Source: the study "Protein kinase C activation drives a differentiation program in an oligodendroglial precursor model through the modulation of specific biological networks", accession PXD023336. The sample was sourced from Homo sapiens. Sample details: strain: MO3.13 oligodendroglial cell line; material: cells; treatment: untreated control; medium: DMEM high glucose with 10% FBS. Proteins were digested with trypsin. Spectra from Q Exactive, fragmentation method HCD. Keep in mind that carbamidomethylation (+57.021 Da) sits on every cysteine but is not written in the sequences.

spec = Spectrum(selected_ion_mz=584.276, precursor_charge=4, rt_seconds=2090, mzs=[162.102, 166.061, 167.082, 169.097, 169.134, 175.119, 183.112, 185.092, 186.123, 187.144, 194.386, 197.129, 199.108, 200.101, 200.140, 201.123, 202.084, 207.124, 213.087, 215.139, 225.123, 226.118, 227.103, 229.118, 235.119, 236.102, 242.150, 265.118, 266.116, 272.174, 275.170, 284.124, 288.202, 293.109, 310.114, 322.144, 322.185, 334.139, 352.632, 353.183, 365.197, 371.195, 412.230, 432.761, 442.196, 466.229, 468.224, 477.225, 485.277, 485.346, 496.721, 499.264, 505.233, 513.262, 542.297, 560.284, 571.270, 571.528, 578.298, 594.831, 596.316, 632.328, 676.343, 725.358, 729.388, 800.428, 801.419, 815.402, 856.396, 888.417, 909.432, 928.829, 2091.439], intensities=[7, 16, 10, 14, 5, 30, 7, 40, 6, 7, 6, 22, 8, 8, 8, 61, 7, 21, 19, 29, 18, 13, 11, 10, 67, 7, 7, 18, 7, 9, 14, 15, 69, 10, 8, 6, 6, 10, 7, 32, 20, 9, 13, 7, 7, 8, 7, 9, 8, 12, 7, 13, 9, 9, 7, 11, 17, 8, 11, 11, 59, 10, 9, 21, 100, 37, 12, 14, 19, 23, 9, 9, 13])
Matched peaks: y3 +GAK at 275.170; y4 +H at 412.230; y5 +S at 499.264; y6 +P at 596.316; y7 +E at 725.358; y8 +Y at 888.417; b2 +DP at 213.087; b3 +A at 284.124; y2-H2O at 200.140; y2-NH3 at 201.123; y6-H2O at 578.298; b3-H2O at 266.116; a2 at 185.092; int. PAG at 226.118
Peptide: DPAGMPHPETGKDLYEPSHGAK - 90%
Share of listed intensity explained: 26%
Backbone bonds with an ion: 8 of 21
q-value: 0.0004
From protein: Bifunctional 3'-phosphoadenosine 5'-phosphosulfate synthase 1 (PAPSS1, O43252)
Position in protein: 523-544
Order taken from the database: D1-P2, G4-L14, G20-K22